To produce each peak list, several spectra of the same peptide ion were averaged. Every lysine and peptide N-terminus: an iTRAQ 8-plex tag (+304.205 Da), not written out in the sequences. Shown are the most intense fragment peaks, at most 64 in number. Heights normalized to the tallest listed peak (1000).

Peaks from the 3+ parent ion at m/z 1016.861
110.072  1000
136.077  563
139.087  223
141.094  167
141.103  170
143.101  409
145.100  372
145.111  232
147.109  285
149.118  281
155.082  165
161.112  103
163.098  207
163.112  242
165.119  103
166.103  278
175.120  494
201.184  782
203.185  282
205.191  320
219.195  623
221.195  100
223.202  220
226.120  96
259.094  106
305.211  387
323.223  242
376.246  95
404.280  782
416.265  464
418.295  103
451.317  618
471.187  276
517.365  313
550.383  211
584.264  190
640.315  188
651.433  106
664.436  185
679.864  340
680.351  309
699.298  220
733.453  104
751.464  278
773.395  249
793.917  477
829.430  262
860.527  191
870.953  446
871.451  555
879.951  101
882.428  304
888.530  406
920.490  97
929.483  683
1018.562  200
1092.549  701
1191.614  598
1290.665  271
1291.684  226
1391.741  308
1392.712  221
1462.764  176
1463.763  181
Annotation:
y1+ +R	175.120
y3+ +QL	416.265
y6+ +NQD	773.395
y8+ +GV	929.483
y9+ +Y	1092.549
y10+ +V	1191.614
y11+ +V	1290.665
y12+ +T	1391.741
y13+ +A	1462.764
y24+++	882.428
b1+ +V	404.280
b2+ +L	517.365
b3+ +F	664.436
b4+ +S	751.464
b5+ +H	888.530
b10++	679.864
b12++ +LD	793.917
b13++ +A	829.430
b14++ +T	879.951
b4-H2O+	733.453
b14-H2O++	870.953
b14-NH3++	871.451
b15-H2O++	920.490
a5+	860.527
PG internal	155.082
PGSND internal	471.187
PGSNDL internal	584.264
immonium H	110.072
immonium Y	136.077
whole tag	305.211
y11+ M+1	1291.684
y13+ M+1	1463.763
First choice: VLFSHPGSNDLDATVVYGVNQDQLR - 0.99
Modifications: only the fixed ones; Elemental formula: C127[13C]7H210N37[15N]O43; Share of listed intensity explained: 59%; Protein: D-erythrose-4-phosphate dehydrogenase (epd, P0A9B6); Residues: 120-144; Organism: Escherichia coli

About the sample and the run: The sample was obtained from Escherichia coli. The experiment used HCD for fragmentation.